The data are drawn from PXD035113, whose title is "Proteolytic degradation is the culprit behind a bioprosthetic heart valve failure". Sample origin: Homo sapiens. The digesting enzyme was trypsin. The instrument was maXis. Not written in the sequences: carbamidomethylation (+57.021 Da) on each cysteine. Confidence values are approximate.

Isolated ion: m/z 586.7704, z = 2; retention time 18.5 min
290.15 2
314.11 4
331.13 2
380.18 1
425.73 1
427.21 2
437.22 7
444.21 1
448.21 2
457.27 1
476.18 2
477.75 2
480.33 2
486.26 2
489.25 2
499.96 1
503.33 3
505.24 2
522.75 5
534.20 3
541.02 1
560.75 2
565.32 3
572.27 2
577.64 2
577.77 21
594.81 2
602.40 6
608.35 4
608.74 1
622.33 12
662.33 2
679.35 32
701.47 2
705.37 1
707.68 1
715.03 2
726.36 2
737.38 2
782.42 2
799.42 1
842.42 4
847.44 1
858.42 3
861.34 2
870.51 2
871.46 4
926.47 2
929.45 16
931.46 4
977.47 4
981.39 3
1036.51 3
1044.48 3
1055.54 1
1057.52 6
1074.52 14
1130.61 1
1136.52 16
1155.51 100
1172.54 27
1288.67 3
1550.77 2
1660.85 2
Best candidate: QDSYGGKFDR [near certain]
Mods: none
Monoisotopic mass: 1171.5258 Da
Taxon: Homo sapiens
Measured neutral mass: 1171.526 Da
Ions assigned:
290.15 y2
331.13 b3
437.22 y3
476.18 b4-H2O
522.75 y9^2
565.32 y4
577.77 prec-H2O^2
622.33 y5
662.33 y6-NH3
679.35 y6
842.42 y7
929.45 y8
981.39 b9-NH3
1044.48 y9
1172.54 prec